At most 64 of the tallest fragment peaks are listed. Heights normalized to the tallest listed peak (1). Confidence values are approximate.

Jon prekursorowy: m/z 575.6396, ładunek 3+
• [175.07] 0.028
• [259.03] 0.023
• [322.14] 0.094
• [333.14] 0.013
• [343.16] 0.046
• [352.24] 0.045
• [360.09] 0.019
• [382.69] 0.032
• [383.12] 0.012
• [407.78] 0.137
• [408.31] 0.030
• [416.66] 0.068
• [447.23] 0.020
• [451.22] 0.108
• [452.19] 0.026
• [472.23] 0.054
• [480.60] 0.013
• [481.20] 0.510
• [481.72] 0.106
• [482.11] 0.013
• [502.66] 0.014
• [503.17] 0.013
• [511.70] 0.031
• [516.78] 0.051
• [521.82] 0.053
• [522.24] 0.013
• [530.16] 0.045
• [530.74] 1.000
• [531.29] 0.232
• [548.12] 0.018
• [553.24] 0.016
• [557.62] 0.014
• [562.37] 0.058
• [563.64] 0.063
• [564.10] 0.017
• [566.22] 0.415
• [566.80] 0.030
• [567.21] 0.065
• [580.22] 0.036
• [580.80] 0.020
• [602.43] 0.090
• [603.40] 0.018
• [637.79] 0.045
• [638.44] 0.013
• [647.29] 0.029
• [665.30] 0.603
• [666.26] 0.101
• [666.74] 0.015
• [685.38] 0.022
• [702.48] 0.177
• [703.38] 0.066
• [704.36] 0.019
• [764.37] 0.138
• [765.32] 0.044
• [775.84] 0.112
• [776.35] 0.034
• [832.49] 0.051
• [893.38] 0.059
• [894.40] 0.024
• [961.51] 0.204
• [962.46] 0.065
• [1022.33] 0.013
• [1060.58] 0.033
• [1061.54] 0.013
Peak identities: y1 = 175.07, y2 = 322.14, y3 = 451.22, y4 = 566.22, y5 = 665.30, y6 = 764.37, y6^2+ = 382.69, y7 = 893.38, y8^2+ = 511.70, y9^2+ = 562.37, b3 = 602.43, b5 = 832.49, b6 = 961.51, b6^2+ = 481.20, b7 = 1060.58, b7^2+ = 530.74, b8^2+ = 580.22, b9^2+ = 637.79, b10^2+ = 702.48, b11^2+ = 775.84, y5-H2O = 647.29, b4-H2O = 685.38, b7-H2O^2+ = 521.82, y3 isotope = 452.19, b3 isotope = 603.40, y5 isotope = 666.26, y6 isotope = 765.32, y7 isotope = 894.40, b6 isotope = 962.46, b7 isotope = 1061.54
Putative peptide: (tmtpro)-PSLTEEVVDEFR [99%]
Mods: a TMTpro tag on the N-terminus | Calculated monoisotopic mass: 1723.8953 Da | Cleavages seen: 9 of 11 | From protein: DNA-directed RNA polymerase subunit alpha (rpoA, A0A291QDG2) | Position in protein: 7-18 | Taxon: Streptomyces formicae

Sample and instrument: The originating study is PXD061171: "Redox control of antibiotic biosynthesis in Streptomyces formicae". Taxonomy: Streptomyces formicae. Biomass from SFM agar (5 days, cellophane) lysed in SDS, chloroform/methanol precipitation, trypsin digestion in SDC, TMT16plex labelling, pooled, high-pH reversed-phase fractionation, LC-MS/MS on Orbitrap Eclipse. Experimental condition: material: whole-cell biomass; medium: SFM agar; time: 5 days growth. Enzyme: trypsin. Which instrument and fragmentation? Orbitrap Eclipse and CID. Fragment masses are of low resolution, good to about 0.5 m/z.